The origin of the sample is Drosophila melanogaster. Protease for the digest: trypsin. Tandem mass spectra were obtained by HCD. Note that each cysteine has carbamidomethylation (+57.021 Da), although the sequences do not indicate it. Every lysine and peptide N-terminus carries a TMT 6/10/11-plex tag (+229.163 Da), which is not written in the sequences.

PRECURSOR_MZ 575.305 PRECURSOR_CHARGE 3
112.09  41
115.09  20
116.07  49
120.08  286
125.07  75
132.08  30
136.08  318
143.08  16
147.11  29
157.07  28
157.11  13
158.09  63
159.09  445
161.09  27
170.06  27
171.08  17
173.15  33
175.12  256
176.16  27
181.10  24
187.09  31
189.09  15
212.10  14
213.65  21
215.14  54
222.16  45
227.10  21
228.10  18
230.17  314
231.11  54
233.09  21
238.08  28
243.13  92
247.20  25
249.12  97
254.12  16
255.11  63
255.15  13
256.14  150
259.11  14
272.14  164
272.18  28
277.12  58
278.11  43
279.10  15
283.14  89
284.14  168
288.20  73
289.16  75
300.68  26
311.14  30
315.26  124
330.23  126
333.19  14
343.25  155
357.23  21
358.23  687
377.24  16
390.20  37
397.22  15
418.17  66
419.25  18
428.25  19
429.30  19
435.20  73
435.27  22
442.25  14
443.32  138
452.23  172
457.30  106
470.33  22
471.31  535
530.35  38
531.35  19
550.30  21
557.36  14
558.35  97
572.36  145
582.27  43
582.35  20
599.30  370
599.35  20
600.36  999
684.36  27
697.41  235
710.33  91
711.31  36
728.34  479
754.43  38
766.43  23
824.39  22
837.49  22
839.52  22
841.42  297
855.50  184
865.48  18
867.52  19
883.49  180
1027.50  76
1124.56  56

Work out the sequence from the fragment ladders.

Taking the precursor at m/z 575.305 with its charge of 3+, we get a neutral mass of 1722.893 Da.

Beginning at water plus a proton (19.018), read the y ions from the C-terminus:
y1 175.12: +156.10 = R
y2 289.16: +114.04 = N
y3 452.23: +163.07 = Y
y4 599.30: +147.07 = F
y5 728.34: +129.04 = E
y6 841.42: +113.08 = L/I
y7 1027.50: +186.08 = W
y8 1124.56: +97.06 = P
From the last y ion to the intact peptide (MH+): 599.34 = residues left unassigned

b series, read from the N-terminus, starting from a proton (1.007):
b1 358.23: +357.22 = Q with the terminal +229.16
b2 471.31: +113.08 = L/I
b3 600.36: +129.05 = E
b4 697.41: +97.05 = P
b5 883.49: +186.08 = W

The matched peptide reads QIEPWLEFYNR and has a calculated mass of 1722.893 Da. The ladders do not distinguish L from I.

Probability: 99%
Ions assigned: {"112.09": "imm. R-NH3", "120.08": "imm. F", "136.08": "imm. Y", "157.11": "y1-H2O", "158.09": "y1-NH3", "159.09": "imm. W", "175.12": "y1", "215.14": "int(IE-CO)", "227.10": "int(EP)", "230.17": "cleaved tag", "243.13": "int(IE)", "249.12": "int(EF-CO)", "256.14": "int(PW-CO)", "259.11": "int(EF-H2O)", "272.14": "y2-NH3", "277.12": "int(EF)", "278.11": "int(YN)", "283.14": "int(FY-CO)", "284.14": "int(PW)", "289.16": "y2", "311.14": "int(FY)", "330.23": "a1", "358.23": "b1", "390.20": "int(LEF)", "397.22": "int(PWL)", "435.20": "y3-NH3", "443.32": "a2", "452.23": "y3", "471.31": "b2", "572.36": "a3", "582.27": "y4-NH3", "582.35": "b3-H2O", "599.30": "y4", "600.36": "b3", "697.41": "b4", "710.33": "y5-H2O", "711.31": "y5-NH3", "728.34": "y5", "824.39": "y6-NH3", "841.42": "y6", "855.50": "a5", "865.48": "b5-H2O", "883.49": "b5", "1027.50": "y7", "1124.56": "y8"}